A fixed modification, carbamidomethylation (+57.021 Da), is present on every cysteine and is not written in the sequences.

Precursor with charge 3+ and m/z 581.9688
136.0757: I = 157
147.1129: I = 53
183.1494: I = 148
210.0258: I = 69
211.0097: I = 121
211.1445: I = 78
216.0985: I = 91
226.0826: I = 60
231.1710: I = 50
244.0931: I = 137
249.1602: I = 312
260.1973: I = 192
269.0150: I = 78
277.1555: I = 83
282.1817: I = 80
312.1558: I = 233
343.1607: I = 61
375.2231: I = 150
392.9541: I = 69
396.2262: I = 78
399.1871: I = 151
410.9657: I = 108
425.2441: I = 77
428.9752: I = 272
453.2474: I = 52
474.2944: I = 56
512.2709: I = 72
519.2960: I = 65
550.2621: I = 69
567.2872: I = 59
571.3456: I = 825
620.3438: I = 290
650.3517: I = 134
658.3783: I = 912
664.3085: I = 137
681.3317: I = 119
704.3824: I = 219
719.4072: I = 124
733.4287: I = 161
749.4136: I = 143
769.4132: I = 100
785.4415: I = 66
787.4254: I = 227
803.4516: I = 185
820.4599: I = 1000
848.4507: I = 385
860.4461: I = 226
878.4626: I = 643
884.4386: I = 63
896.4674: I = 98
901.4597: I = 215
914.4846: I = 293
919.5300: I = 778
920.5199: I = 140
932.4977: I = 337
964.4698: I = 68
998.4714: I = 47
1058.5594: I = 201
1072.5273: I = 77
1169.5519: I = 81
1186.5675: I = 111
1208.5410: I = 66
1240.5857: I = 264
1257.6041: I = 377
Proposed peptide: LYPIANGNNQ[+0.9840]SPVDIK, 98%
Elemental formula: C77H122N20O26; Calculated mass: 1742.8839 Da; Mass error: +0.4 ppm; Intensity explained: 40%; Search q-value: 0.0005; Species: Homo sapiens; Measured neutral mass: 1742.885 Da; Stretches of unproven order: L1-Y2, P3-I4, G7-N8
Identified fragments: 136.0757 Y immonium | 147.1129 y1 | 249.1602 a2 | 260.1973 y2 | 277.1555 b2 | 282.1817 int(PIA) | 312.1558 int(PVD) | 375.2231 y3 | 396.2262 int(PIAN) | 399.1871 int(SPVD) | 453.2474 int(PIANG) | 474.2944 y4 | 567.2872 int(PIANGN) | 571.3456 y5 | 658.3783 y6 | 769.4132 y7-H2O | 787.4254 y7 | 884.4386 y8-NH3 | 901.4597 y8 | 998.4714 y9-NH3 | 1072.5273 y10 | 1169.5519 y11-NH3 | 1186.5675 y11 | 1240.5857 y12-NH3 | 1257.6041 y12

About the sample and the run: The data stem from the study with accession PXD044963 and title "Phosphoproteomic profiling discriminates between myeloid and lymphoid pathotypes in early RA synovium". The sample is from Homo sapiens. Experimental condition: material: synovial tissue biopsy; clinical group: rheumatoid arthritis, myeloid pathotype; treatment: none (treatment-naive); extract: total proteome. Cleavage enzyme: trypsin. Mass spectrometer used: Q Exactive.